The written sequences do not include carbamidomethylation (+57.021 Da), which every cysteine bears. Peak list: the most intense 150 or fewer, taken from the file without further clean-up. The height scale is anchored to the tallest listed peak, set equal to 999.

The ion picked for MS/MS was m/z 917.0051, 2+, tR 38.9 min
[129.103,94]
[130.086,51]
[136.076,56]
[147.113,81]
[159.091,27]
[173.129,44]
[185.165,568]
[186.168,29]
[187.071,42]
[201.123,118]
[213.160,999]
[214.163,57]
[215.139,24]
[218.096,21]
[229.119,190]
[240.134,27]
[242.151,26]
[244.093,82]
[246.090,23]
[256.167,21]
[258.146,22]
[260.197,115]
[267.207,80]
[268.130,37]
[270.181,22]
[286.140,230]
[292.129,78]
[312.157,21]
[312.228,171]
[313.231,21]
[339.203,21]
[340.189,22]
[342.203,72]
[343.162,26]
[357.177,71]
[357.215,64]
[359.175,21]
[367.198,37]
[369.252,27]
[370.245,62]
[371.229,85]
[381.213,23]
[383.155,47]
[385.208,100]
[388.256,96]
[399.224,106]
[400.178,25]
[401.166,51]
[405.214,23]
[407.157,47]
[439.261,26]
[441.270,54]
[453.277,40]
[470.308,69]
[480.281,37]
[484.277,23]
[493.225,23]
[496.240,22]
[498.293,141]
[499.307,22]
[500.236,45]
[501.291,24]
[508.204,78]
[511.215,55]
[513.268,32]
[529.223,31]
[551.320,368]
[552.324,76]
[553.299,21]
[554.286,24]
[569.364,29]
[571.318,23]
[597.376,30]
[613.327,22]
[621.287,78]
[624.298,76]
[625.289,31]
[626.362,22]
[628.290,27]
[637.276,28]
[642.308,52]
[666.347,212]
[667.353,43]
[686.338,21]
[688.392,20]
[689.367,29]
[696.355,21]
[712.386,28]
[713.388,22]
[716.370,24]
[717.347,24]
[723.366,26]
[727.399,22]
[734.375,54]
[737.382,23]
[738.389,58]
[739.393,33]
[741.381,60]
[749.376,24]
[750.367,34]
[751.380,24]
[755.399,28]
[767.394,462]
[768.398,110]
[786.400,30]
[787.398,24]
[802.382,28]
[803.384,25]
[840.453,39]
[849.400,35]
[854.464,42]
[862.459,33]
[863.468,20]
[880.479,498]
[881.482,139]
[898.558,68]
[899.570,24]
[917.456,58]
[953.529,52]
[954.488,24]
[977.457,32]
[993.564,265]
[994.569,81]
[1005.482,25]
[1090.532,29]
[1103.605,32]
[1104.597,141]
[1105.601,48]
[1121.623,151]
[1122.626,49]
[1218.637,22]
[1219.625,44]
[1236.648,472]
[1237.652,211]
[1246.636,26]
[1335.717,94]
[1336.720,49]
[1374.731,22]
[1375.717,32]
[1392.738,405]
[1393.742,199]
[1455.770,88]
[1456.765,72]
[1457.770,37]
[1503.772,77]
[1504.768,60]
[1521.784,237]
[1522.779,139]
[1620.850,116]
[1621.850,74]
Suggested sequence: VLVEGVDQLLTDYQIK (0.99)
Chemical formula: C83H137N19O27; Explained intensity: 77%; Cleavages seen: 14 of 15; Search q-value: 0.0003; Order taken from the database: V1-L2
Annotated peaks: 213.16: b2, 185.17: a2, 880.48: y7, 1236.65: y10, 767.39: y6, 1392.74: y12, 551.32: y4, 993.56: y8, 1521.78: y13, 286.14: internal VEG, 666.35: y5, 1237.65: y10 M+1, 1393.74: y12 M+1, 229.12: internal VE, 312.23: b3, 1121.62: y9, 498.29: b5, 1104.60: y9-NH3, 1522.78: y13 M+1, 881.48: y7 M+1, 201.12: internal VE-CO, 1620.85: y14, 260.20: y2, 768.40: y6 M+1, 399.22: internal LVEG, 385.21: internal VEGV, 388.26: y3, 129.10: y1-H2O, 1335.72: y11, 371.23: y3-NH3, 244.09: internal DQ, 994.57: y8 M+1, 147.11: y1, 292.13: internal YQ, 508.20: internal TDYQ, 1503.77: y13-H2O, 552.32: y4 M+1, 1621.85: y14 M+1, 342.20: internal LVE, 357.18: internal DQL, 370.25: y3-H2O, 1504.77: y13-H2O M+1, 214.16: b2 M+1, 136.08: immonium Y, 441.27: b4, 953.53: b9, 401.17: internal EGVD, 130.09: y1-NH3, 1336.72: y11 M+1, 1122.63: y9 M+1, 1105.60: y9-NH3 M+1, 407.16: internal DYQ, 1219.63: y10-NH3, 667.35: y5 M+1, 187.07: internal EG, 840.45: b8, 480.28: b5-H2O, 268.13: internal VEG-H2O, 750.37: y6-NH3, 1375.72: y12-NH3, 1103.61: y9-H2O, 186.17: a2 M+1, 712.39: b7, 343.16: internal VDQ, 242.15: internal QL, 215.14: internal LT, 405.21: internal YQI, 713.39: b7 M+1, 1374.73: y12-H2O, 1218.64: y10-H2O, 313.23: b3 M+1

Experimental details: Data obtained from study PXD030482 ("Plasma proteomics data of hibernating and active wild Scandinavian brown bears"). The sample comes from Ursus arctos arctos. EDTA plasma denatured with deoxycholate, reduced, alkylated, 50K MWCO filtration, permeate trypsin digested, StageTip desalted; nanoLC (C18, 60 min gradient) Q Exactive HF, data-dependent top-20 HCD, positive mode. Protease: trypsin. MS instrument: Q Exactive HF | fragmentation: HCD.